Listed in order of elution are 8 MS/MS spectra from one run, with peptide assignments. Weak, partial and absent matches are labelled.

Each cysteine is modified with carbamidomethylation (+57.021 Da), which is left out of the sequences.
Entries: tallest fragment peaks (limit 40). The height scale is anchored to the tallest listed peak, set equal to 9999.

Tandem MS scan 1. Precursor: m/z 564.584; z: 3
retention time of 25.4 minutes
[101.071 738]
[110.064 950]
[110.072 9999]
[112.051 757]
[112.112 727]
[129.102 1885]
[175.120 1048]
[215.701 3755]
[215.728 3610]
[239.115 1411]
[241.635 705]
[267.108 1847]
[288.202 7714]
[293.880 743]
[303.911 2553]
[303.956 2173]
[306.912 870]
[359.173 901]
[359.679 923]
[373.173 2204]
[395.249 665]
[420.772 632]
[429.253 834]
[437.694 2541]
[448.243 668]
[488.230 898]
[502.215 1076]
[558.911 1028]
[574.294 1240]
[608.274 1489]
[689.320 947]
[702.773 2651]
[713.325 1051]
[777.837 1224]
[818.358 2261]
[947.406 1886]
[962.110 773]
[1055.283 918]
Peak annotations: {"y1 +R": 175.120, "y2 +L": 288.202, "y5 +GND": 574.294, "y6 +D": 689.320, "y7 +E": 818.358, "y8 +E": 947.406, "y12++": 713.325, "y13++ +E": 777.837, "b2 +HE": 267.108, "b5 +VNQ": 608.274, "b6++ +H": 373.173, "b7++ +E": 437.694, "b8++ +E": 502.215, "b12++": 702.773, "a2": 239.115, "parent-NH3+++": 558.911, "immonium Q": 101.071, "immonium H": 110.072}
Candidate sequences:
* HEVNQHEEDGNDLR | confident
Calculated monoisotopic mass: 1690.7295 Da; Intensity explained: 62%; Bonds covered: 9 of 13; Precursor neutral mass: 1690.730 Da

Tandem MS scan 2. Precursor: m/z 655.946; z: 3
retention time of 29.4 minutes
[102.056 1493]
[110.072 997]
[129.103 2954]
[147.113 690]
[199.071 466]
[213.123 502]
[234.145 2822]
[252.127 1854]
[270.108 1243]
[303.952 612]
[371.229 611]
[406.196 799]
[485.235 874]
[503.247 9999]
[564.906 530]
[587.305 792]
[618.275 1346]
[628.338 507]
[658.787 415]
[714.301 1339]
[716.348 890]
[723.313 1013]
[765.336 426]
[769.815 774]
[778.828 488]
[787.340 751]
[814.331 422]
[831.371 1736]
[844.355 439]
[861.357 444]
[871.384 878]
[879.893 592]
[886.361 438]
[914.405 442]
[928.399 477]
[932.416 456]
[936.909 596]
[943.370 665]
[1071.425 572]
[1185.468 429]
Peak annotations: {"y1 +K": 147.113, "y7": 886.361, "y12++": 714.301, "y14+++ +HQ": 564.906, "y1-H2O": 129.103, "y13-NH3++": 769.815, "immonium H": 110.072}
Candidate sequences:
* SSVHQPGSHYCQGCAYK | possible
Precursor neutral mass: 1964.816 Da

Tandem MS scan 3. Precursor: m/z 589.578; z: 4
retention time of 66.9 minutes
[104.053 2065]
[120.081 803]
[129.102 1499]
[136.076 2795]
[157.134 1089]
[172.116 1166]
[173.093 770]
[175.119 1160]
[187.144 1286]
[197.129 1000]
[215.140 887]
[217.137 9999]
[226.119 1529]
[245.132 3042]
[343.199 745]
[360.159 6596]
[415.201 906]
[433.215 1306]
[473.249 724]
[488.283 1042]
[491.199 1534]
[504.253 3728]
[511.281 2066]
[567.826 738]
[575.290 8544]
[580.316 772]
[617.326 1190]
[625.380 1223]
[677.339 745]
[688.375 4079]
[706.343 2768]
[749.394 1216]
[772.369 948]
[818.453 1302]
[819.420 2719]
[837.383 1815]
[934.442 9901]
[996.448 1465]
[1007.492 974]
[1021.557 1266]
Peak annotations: {"y1 +R": 175.119, "y5": 625.380, "y9": 1021.557, "y9++": 511.281, "y10++ +I": 567.826, "y14++": 818.453, "b2 +IT": 215.140, "b2-H2O": 197.129, "a2": 187.144, "immonium Y": 136.076}
Candidate sequences:
* ITAPTHVPLQYIGPNQPQKPR | probable
Calculated monoisotopic mass: 2354.2859 Da; Intensity explained: 15%; Bonds covered: 6 of 20; Precursor neutral mass: 2354.283 Da
Probably co-isolated: MIDMLAANSGR, 2+, precursor 589.79. Ions: b2 245.132, b3 360.159, y4 433.215, b4 491.199, y5 504.253, y6 575.290, y7 688.375, y8 819.420, y9 934.442

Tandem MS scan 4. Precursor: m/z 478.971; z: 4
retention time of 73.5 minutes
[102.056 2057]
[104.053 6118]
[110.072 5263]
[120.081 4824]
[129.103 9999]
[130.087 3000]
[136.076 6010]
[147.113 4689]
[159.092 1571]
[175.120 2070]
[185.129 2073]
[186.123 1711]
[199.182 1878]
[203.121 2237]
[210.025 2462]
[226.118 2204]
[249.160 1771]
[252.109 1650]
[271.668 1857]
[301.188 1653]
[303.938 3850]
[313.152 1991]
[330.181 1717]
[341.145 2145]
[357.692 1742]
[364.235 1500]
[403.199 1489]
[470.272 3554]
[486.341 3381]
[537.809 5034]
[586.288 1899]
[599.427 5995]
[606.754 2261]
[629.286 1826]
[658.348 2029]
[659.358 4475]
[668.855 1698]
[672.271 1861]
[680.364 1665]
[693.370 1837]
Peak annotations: {"y1 +K": 147.113, "y4 +FYE": 586.288, "y9++": 606.754, "y10++ +M": 672.271, "y1-H2O": 129.103, "y1-NH3": 130.087, "immonium E": 102.056, "immonium M": 104.053, "immonium H": 110.072, "immonium F": 120.081, "immonium Y": 136.076}
Candidate sequences:
* IDKNVMDEMNHFYEK | probable
Calculated monoisotopic mass: 1911.8495 Da; Intensity explained: 41%; Bonds covered: 4 of 14; Precursor neutral mass: 1911.855 Da

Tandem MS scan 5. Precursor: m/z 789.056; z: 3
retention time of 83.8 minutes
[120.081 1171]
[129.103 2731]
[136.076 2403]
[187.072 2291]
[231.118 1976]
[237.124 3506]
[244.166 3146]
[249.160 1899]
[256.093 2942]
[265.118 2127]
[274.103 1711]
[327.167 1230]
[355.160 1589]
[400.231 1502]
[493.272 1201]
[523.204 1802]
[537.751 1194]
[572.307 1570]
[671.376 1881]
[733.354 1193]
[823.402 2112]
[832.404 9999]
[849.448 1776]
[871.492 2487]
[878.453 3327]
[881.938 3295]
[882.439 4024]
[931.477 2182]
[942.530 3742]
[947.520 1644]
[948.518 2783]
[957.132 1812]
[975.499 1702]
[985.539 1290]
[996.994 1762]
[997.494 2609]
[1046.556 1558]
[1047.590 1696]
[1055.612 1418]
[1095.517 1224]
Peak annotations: {"y2 +PK": 244.166, "y7": 878.453, "y12++": 733.354, "y14++ +PT": 832.404, "y15++ +V": 881.938, "y16++ +V": 931.477, "y17++ +M": 996.994, "b2 +GE": 187.072, "b3 +S": 274.103, "y1-H2O": 129.103, "y14-H2O++": 823.402, "b3-H2O": 256.093, "b4-H2O": 355.160, "b9-H2O": 882.439, "internal VM": 231.118, "immonium F": 120.081, "y17++ isotope": 997.494}
Candidate sequences:
* GESVMVVPTLSEEEAKQCFPK | probable
Calculated monoisotopic mass: 2364.1341 Da; Intensity explained: 53%; Bonds covered: 9 of 20; Precursor neutral mass: 2364.146 Da

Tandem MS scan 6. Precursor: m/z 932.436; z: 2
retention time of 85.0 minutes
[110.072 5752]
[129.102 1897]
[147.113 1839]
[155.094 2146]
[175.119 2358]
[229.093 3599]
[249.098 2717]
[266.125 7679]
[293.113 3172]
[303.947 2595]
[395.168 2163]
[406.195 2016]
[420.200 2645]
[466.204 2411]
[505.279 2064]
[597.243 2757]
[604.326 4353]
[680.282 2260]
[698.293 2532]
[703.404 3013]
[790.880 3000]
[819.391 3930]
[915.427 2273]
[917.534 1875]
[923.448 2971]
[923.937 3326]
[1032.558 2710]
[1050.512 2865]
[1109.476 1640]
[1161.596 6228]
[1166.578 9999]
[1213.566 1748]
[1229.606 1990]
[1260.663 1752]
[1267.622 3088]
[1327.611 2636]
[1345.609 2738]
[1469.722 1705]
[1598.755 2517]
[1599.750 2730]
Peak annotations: {"y1 +R": 175.119, "y10": 1166.578, "y11 +T": 1267.622, "y14 +EAM": 1598.755, "b2 +HQ": 266.125, "b3 +E": 395.168, "b4 +A": 466.204, "b5 +M": 597.243, "b6 +T": 698.293, "b2-NH3": 249.098, "b6-H2O": 680.282, "immonium H": 110.072, "y14 isotope": 1599.750}
Candidate sequences:
* HQEAMTPAGLAFFQCR | probable
Calculated monoisotopic mass: 1862.8556 Da; Intensity explained: 40%; Bonds covered: 6 of 15; Precursor neutral mass: 1862.857 Da

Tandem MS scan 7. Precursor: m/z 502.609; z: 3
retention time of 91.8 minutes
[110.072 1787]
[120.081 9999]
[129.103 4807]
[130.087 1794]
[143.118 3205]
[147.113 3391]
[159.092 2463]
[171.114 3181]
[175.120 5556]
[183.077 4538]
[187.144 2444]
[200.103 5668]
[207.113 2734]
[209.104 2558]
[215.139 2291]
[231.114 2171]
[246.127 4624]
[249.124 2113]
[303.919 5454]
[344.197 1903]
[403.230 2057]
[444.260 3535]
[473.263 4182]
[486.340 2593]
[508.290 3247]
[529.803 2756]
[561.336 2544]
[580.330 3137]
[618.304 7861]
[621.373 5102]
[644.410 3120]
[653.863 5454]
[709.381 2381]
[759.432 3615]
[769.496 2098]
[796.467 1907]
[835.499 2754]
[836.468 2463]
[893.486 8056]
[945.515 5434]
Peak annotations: {"y1 +R": 175.120, "y3 +VE": 403.230, "y5 +KL": 644.410, "y6 +D": 759.432, "y7 +W": 945.515, "y7++": 473.263, "y8++ +I": 529.803, "y9++ +T": 580.330, "y10++ +F": 653.863, "b2 +AQ": 200.103, "y11-NH3++": 709.381, "b2-NH3": 183.077, "internal TI-CO": 187.144, "internal TI": 215.139, "internal FT-H2O": 231.114, "internal FT": 249.124, "immonium F": 120.081, "immonium W": 159.092}
Candidate sequences:
* AQFTIWDKLVER | confident
Calculated monoisotopic mass: 1504.8038 Da; Intensity explained: 47%; Bonds covered: 8 of 11; Precursor neutral mass: 1504.805 Da

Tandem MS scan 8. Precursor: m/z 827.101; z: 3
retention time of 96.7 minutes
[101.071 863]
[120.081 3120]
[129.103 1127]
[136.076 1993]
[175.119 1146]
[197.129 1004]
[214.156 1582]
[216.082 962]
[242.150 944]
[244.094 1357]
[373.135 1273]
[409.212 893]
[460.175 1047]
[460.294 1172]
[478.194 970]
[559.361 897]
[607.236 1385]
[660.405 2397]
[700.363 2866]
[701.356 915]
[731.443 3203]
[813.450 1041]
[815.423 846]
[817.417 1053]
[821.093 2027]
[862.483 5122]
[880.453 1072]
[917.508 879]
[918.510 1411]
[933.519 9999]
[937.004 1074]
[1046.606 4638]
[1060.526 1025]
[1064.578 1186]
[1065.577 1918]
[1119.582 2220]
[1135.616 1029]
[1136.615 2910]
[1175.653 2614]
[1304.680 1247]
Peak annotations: {"y6": 700.363, "y7 +L": 813.450, "y15++": 880.453, "y16++ +L": 937.004, "y19++ +TTY": 1119.582, "b2 +QL": 242.150, "y1-H2O": 129.103, "y18-NH3++": 1060.526, "a1": 101.071, "a2": 214.156, "parent-H2O+++": 821.093, "immonium F": 120.081, "immonium Y": 136.076}
Candidate sequences:
* QLTTYLTDRIDAFQLPQEAQK | probable
Calculated monoisotopic mass: 2478.2755 Da; Intensity explained: 28%; Bonds covered: 5 of 20; Precursor neutral mass: 2478.281 Da
Probably co-isolated: FSNEEIAMATVTALR, 2+, precursor 826.92. Ions: y1 175.119, b4 478.194, y5 559.361, b5 607.236, y6 660.405, y7 731.443, y8 862.483, y9 933.519, y10 1046.606, y11 1175.653

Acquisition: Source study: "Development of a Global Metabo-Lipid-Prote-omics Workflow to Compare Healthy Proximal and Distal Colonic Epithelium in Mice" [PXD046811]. Sample from Mus musculus. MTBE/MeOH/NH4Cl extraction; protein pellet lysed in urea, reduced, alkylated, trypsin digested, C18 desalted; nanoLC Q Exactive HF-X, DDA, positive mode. Sample conditions: genotype: wild type; health: healthy. Enzyme: trypsin. The instrument was Q Exactive HF-X, and the fragmentation method was HCD.